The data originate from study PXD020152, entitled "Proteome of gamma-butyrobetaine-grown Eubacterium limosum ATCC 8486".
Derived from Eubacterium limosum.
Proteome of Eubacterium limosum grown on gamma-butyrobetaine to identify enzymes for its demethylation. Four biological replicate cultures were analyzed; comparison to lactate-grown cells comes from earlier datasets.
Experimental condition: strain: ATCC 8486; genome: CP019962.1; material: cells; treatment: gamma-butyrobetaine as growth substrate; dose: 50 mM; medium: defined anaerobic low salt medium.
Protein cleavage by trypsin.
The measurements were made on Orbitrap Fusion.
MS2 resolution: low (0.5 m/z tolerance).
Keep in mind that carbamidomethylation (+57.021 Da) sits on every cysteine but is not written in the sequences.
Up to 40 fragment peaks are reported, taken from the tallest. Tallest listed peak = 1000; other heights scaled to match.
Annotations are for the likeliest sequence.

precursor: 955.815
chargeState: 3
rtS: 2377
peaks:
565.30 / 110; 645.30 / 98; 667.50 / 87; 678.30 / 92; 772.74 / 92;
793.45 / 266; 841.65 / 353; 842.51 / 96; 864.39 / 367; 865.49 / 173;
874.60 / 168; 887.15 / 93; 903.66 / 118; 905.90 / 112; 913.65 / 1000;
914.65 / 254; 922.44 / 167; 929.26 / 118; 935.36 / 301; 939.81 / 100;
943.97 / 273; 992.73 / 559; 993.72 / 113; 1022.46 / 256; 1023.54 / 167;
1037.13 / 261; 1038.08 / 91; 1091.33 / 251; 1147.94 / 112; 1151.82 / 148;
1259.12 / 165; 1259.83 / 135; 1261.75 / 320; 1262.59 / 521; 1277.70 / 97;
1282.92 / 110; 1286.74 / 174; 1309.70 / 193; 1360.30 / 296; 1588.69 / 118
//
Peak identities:
- y5, 565.30
- y6 +I, 678.30
- y7 +D, 793.45
- y8 +A, 864.39
- y9 +A, 935.36
- y10 +S, 1022.46
- b6, 667.50
- b12, 1309.70
- b14^2 +YA, 772.74
- b17^2 +AGT, 887.15
- b18^2 +A, 922.44
- b21^2 +SAA, 1037.13
- b25^2, 1259.12
- b27^2 +AM, 1360.30
- y25-H2O^2, 1261.75
- b18-H2O^2, 913.65
- b20-H2O^2, 992.73
- y8 isotope, 865.49
- y10 isotope, 1023.54
Sequence: ILVPMIN(deam)EGIEVYAAGTASAADIDTAMK [likely]
Observed mass: 2864.423 Da